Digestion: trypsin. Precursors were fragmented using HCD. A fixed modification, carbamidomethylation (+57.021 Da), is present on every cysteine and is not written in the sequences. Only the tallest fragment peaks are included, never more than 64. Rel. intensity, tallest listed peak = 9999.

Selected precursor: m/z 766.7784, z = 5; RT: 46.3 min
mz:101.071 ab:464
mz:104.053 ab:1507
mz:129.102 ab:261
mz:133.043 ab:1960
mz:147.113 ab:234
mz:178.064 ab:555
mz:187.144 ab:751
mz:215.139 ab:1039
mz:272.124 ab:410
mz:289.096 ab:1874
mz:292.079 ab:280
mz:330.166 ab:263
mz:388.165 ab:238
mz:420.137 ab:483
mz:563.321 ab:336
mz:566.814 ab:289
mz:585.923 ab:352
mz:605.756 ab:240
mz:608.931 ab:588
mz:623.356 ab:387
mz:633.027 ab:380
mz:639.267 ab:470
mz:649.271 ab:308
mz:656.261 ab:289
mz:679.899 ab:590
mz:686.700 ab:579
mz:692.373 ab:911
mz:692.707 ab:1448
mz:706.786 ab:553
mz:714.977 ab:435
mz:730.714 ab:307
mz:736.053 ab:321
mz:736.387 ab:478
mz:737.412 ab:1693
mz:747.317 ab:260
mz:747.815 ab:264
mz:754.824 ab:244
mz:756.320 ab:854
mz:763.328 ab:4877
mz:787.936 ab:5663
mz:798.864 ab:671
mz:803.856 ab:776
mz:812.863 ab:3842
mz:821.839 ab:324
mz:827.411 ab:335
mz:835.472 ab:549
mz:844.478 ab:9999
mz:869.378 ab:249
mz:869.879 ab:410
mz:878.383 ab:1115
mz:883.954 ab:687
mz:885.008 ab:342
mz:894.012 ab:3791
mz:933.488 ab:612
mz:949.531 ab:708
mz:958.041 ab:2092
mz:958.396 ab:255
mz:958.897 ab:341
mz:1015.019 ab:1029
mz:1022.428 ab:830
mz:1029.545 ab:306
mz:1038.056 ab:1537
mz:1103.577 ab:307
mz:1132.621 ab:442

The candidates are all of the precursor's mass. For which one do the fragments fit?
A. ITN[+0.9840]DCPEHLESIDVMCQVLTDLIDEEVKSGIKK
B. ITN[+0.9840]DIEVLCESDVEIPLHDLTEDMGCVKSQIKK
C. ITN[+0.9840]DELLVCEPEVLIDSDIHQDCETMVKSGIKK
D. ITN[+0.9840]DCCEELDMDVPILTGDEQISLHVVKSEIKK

ITN[+0.9840]DCPEHLESIDVMCQVLTDLIDEEVKSGIKK, labeled A. Matched b and y fragment ions: 24 for A, 3 for B, 3 for C and 3 for D.

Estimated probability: 99%
Ion assignments:
ion	m/z
y(1)	147.113
y(10)	1132.621
y(10)^2	566.814
y(11)^2	623.356
y(12)^2	679.899
y(13)^2	737.412
y(14)^2	787.936
y(15)^2	844.478
y(15)^3	563.321
y(16)^2	894.012
y(17)^2	958.041
y(18)^2	1038.056
y(18)^3	692.373
y(19)^2	1103.577
y(19)^3	736.053
b(2)	215.139
b(3)	330.166
b(10)^2	605.756
b(11)^2	649.271
b(13)^2	763.328
b(14)^2	812.863
b(15)^2	878.383
b(16)^2	958.396
b(17)^2	1022.428
y(1)-H2O	129.102
y(15)-H2O^2	835.472
y(16)-H2O^2	885.008
y(17)-NH3^2	949.531
y(18)-NH3^2	1029.545
b(14)-H2O^2	803.856
b(15)-H2O^2	869.378
a(2)	187.144
int. CQ	289.096
int. MC	292.079
int. CQV	388.165
int. MCQ	420.137
Imm-Q	101.071
Imm-M	104.053
Imm-C(cam)	133.043
y(18)^3 iso1	692.707
y(19)^3 iso1	736.387
b(15)-H2O^2 iso1	869.879
b(16)^2 iso1	958.897